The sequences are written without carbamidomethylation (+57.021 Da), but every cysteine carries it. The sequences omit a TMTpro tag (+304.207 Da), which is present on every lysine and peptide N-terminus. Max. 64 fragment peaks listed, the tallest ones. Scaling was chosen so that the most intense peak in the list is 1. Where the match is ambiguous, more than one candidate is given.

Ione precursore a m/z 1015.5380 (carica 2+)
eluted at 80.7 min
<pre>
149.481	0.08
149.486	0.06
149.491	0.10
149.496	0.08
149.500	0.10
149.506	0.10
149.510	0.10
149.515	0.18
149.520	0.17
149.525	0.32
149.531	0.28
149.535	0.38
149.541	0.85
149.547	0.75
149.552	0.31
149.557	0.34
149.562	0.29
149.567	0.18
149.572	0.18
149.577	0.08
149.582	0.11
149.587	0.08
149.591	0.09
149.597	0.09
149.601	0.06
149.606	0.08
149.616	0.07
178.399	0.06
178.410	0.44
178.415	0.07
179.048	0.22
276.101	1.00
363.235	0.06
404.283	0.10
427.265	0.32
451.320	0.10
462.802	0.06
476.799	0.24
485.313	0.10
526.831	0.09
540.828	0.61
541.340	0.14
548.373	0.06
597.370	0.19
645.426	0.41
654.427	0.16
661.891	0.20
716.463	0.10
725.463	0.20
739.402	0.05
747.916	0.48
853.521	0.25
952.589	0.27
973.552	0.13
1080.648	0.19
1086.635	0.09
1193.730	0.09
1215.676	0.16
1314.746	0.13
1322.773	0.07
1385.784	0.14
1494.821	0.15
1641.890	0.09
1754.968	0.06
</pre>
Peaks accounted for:
m/z 179.05: y1 +C
m/z 276.10: y2 +P
m/z 404.28: b1 +V
m/z 541.34: b2 +H
m/z 654.43: b3 +L
m/z 725.46: b4 +A
m/z 853.52: b5 +Q
m/z 952.59: b6 +V
m/z 1080.65: b7 +Q
m/z 540.83: b7^2+
m/z 1193.73: b8 +I
m/z 597.37: b8^2+
m/z 1322.77: b9 +E
m/z 661.89: b9^2+
m/z 1494.82: b11 +GD
m/z 747.92: b11^2+
m/z 1641.89: b12 +F
m/z 1754.97: b13 +L
m/z 739.40: b11-NH3^2+
Possible peptides:
1) VHLAQVQIEGDFLPC (0.99)
Calculated mass: 2029.0627 Da
Error: -0.6 ppm
Intensity explained: 35%
Protein: Protein DDI1 homolog 2 (DDI2, Q5TDH0)
Location: 294-308
Termini: one end was not made by the enzyme

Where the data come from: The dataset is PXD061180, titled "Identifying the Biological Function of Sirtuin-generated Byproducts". organism=Homo sapiens. Sample details: strain: HCT116; material: cell lysate; extract: soluble fraction after 48-58 °C heat gradient; multiplexed treatments: water control, O-acetyl-ADP-ribose, ADP-ribose, nicotinamide, NAD, AMP (1 mM each). Proteins were cut into peptides with trypsin. Instrument used: Orbitrap Fusion Lumos. Fragmentation used: HCD.